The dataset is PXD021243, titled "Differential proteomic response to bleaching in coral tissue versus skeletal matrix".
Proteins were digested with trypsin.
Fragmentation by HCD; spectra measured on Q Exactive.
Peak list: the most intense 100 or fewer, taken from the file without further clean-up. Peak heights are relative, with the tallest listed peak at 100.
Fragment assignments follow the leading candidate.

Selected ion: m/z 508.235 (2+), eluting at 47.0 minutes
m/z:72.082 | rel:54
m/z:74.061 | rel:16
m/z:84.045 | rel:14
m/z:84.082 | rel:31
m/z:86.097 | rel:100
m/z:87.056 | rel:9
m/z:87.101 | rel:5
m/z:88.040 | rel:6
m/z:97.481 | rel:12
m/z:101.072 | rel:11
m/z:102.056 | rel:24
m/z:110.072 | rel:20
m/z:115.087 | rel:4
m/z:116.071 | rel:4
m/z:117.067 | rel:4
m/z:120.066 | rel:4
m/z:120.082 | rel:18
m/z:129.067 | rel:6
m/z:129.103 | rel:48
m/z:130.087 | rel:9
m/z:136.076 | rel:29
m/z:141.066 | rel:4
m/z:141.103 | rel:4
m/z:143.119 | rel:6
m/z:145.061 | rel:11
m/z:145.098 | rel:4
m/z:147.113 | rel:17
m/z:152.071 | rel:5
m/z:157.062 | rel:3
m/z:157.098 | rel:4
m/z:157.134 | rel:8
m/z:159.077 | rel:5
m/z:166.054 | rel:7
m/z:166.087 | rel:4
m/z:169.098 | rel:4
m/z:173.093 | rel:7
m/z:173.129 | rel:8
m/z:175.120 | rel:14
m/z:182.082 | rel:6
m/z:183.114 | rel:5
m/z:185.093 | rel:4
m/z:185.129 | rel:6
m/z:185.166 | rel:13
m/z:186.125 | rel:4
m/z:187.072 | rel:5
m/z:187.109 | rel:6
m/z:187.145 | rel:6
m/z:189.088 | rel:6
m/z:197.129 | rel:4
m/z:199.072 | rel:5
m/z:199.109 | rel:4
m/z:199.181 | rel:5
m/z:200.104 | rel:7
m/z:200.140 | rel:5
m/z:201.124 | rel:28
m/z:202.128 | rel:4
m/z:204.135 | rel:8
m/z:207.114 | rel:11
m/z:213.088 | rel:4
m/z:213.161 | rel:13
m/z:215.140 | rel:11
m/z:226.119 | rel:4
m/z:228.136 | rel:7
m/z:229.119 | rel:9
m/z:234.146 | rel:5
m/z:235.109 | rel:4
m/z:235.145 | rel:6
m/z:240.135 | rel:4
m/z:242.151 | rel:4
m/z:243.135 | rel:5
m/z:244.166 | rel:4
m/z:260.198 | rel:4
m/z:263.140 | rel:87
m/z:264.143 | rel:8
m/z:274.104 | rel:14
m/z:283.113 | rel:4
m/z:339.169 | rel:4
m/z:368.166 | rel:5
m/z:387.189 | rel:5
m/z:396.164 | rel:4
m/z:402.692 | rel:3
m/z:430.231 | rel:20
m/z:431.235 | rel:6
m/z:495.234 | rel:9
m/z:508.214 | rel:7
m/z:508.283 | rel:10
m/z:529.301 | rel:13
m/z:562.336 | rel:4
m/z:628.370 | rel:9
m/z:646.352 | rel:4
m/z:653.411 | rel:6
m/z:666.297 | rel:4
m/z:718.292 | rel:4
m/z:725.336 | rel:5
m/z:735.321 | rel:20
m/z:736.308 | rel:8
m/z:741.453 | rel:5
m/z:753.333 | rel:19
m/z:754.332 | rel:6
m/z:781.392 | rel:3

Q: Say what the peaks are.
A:
imm. V 72.082
imm. N 87.056
imm. H 110.072
a2 117.067
imm. F 120.082
b2 145.061
y1 166.087
y2 263.140
y2 iso1 264.143
b8-H2O 2+ 368.166
b4 396.164
b5 495.234
b7 666.297
a8 725.336
b8-H2O 735.321
b8-NH3 736.308
b8 753.333
b8 iso1 754.332

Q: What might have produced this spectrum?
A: SGNHVNGSPF 99%

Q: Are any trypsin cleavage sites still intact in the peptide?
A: None were missed.

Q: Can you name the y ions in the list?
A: y1 and y2.

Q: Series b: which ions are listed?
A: b2, b4, b5, b7 and b8.